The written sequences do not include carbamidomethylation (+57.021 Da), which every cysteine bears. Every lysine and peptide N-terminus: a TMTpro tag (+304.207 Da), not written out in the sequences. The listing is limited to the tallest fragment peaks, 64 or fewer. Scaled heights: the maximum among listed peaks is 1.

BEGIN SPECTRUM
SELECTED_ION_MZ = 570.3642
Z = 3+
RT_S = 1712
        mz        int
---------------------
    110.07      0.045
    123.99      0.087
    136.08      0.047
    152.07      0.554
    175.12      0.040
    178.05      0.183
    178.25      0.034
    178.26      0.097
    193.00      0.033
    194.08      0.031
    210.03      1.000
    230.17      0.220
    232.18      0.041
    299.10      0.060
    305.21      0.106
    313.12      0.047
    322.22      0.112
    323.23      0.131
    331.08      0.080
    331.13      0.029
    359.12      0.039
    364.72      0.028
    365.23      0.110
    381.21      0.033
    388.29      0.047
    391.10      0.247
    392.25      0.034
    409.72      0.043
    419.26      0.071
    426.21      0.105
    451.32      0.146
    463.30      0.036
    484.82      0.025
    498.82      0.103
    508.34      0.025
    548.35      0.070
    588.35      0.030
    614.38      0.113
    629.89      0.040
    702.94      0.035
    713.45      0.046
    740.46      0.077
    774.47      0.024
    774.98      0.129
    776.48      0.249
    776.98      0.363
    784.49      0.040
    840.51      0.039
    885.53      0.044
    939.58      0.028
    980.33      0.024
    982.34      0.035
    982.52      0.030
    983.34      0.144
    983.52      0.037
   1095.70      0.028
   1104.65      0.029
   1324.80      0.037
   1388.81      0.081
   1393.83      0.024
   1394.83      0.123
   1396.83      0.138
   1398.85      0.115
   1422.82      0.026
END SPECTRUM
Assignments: y1 at 451.32; y2 at 614.38; y3 at 713.45; y4 at 784.49; y5 at 885.53; b1 at 392.25; b3²⁺ at 463.30; b4²⁺ at 498.82; b5 at 1095.70; b5²⁺ at 548.35; b6²⁺ at 629.89; imm. Y at 136.08; intact tag at 305.21
Proposed peptide: SKTAVYK
Match confidence: 90%
Lower-ranked matches: nothing close
Elemental formula: C60[13C]21H136N12[15N]6O20
Monoisotopic mass: 1708.0705 Da
Precursor error: +0.2 ppm
Share of listed intensity explained: 14%
From protein: Caveolae-associated protein 1 (Cavin1, O54724)
Protein positions: 313-319
Protein's organism: Mus musculus
Observed mass: 1708.071 Da
Residues the ladder does not order: none

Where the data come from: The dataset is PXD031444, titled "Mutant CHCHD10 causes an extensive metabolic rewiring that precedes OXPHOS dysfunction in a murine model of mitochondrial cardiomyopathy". The sample material stems from Mus musculus. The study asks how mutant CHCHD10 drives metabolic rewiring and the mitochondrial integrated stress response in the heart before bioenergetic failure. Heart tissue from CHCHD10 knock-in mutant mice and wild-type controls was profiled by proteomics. Recorded for this sample: material: heart. Enzymatic digestion was performed using trypsin. These are HCD spectra acquired on Orbitrap Fusion Lumos.